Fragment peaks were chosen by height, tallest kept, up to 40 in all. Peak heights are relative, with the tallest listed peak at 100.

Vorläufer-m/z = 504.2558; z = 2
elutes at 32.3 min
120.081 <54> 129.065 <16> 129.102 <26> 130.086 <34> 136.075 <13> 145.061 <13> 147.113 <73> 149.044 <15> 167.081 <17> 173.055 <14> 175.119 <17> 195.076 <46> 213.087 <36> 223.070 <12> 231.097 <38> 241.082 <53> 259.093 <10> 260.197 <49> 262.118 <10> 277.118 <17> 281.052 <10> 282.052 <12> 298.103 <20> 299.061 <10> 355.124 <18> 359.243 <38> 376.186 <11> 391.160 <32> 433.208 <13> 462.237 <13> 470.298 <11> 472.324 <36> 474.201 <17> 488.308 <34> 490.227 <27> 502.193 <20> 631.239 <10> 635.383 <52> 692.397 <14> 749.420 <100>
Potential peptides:
  EEGGFEVIK (99%)
Modifications: none | Formula: C45H70N10O16 | Calculated mass: 1006.4971 Da | Mass error: -0.1 ppm | Cleavages seen: 5 of 8 | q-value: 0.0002 | Residues the ladder does not order: G4-F5, E6-V7
Labelled peaks:
  147.113 y1
  260.197 y2
  488.308 y4
  692.397 y6
  749.420 y7
  259.093 b2
  129.102 y1-H2O
  130.086 y1-NH3
  470.298 y4-H2O
  241.082 b2-H2O
  298.103 b3-H2O
  355.124 b4-H2O
  502.193 b5-H2O
  631.239 b6-H2O
  231.097 a2
  262.118 int(GGF)
  277.118 int(FE)
  376.186 int(FEV)
  391.160 int(EGGF)
  433.208 int(GFEV)
  120.081 imm(F)

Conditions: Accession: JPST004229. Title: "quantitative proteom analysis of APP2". The sample comes from Arabidopsis thaliana. Peptides were generated by digestion with trypsin. Instrument: Orbitrap Exploris 480; fragmentation: HCD.